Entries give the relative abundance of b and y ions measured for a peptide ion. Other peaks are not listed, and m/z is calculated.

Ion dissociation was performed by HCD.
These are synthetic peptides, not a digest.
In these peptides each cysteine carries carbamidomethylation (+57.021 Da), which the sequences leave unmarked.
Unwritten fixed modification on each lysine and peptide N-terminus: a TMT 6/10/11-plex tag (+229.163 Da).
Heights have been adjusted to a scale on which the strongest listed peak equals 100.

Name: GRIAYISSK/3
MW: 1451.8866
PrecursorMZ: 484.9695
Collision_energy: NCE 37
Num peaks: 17
222.1500 17 b2^2
278.6920 2 b3^2
314.2106 9 b4^2
376.2757 38 y1
395.7423 21 b5^2
443.2928 4 b2
452.2843 8 b6^2
463.3078 61 y2
495.8003 8 b7^2
550.3398 100 y3
627.4139 4 b4
663.4238 24 y4
790.4773 8 b5
826.4872 8 y5
897.5243 5 y6
903.5613 3 b6
1010.6083 3 y7

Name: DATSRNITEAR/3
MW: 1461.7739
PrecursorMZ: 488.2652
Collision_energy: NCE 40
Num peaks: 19
175.1190 52 y1
246.1561 100 y2
345.1971 28 b1
375.1987 11 y3
380.7112 17 b5^2
416.2343 25 b2
437.7326 23 b6^2
473.7569 3 y8^2
476.2463 33 y4
494.2747 9 b7^2
517.2819 22 b3
524.2807 2 y9^2
544.7985 15 b8^2
559.7993 41 y10^2
589.3304 16 y5
604.3140 11 b4
609.3198 51 b9^2
644.8384 11 b10^2
703.3734 22 y6

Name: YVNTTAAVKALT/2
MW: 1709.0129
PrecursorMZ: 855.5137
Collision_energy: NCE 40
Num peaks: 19
393.2336 100 b1
492.3019 40 b2
606.3448 29 b3
661.4446 26 y4
703.9240 36 b9^2
707.3926 20 b4
739.4426 16 b10^2
760.5130 12 y5
795.9846 5 b11^2
808.4402 24 b5
831.5501 10 y6
879.4774 33 b6
902.5872 7 y7
950.5145 41 b7
1003.6349 4 y8
1049.5829 17 b8
1104.6826 3 y9
1218.7255 4 y10
1317.7939 2 y11

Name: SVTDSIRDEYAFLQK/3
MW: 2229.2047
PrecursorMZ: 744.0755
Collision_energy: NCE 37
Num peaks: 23
317.2022 23 b1
376.2757 77 y1
416.2707 8 b2
494.7849 8 b7^2
504.3343 38 y2
552.2983 31 b8^2
616.8196 23 b9^2
617.4184 23 y3
632.3453 62 b4
719.3773 23 b5
733.8699 15 b11^2
764.4868 31 y4
799.9406 100 y11^2
807.4041 23 b12^2
832.4614 15 b6
835.5239 23 y5
863.9461 15 b13^2
907.9779 15 y13^2
927.9754 15 b14^2
957.5121 15 y14^2
998.5872 23 y6
1127.6299 15 y7
1242.6567 15 y8